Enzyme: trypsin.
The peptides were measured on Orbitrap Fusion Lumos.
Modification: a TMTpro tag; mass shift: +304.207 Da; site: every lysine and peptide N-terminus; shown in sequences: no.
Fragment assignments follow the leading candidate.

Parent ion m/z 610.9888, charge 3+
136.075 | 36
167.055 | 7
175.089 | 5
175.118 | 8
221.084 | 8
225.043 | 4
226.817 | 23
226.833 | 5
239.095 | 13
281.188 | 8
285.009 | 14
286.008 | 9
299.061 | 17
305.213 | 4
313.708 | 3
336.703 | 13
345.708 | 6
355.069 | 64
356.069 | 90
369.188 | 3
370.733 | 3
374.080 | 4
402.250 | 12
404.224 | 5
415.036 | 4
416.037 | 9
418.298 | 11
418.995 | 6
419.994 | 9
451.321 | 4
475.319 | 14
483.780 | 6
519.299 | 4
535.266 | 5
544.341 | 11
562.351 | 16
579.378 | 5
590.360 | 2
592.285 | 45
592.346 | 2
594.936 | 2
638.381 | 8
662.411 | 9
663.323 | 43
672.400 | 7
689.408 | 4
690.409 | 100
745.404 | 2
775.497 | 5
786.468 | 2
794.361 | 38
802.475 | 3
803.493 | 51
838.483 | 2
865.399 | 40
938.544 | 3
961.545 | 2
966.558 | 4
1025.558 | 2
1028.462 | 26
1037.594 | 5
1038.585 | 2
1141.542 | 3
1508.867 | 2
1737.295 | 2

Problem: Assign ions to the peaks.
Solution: 175.118 [y1 +R] | 404.224 [y3 +QT] | 535.266 [y4 +M] | 592.285 [y5 +G] | 663.323 [y6 +A] | 794.361 [y7 +M] | 865.399 [y8 +A] | 1028.462 [y9 +Y] | 1141.542 [y10 +I] | 418.298 [b1 +L] | 475.319 [b2 +G] | 562.351 [b3 +S] | 690.409 [b4 +Q] | 803.493 [b5 +I] | 966.558 [b6 +Y] | 1037.594 [b7 +A] | 544.341 [b3-H2O] | 672.400 [b4-H2O] | 786.468 [b5-NH3] | 662.411 [a4] | 775.497 [a5] | 136.075 [imm. Y] | 305.213 [intact tag]

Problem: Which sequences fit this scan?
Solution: LGSQIYAMAGMQTR
How sure: confident, 99%
Lower-ranked matches: none close

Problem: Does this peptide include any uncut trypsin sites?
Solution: None.

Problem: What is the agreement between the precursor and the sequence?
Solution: Since the calculated m/z is 610.9890, the error works out to -0.4 ppm.

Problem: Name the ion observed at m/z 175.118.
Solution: Ion: y1. m/z: 175.118. Corresponds to the last residue (R), charge 1+.

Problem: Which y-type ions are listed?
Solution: y1, y3, y4, y5, y6, y7, y8, y9 and y10.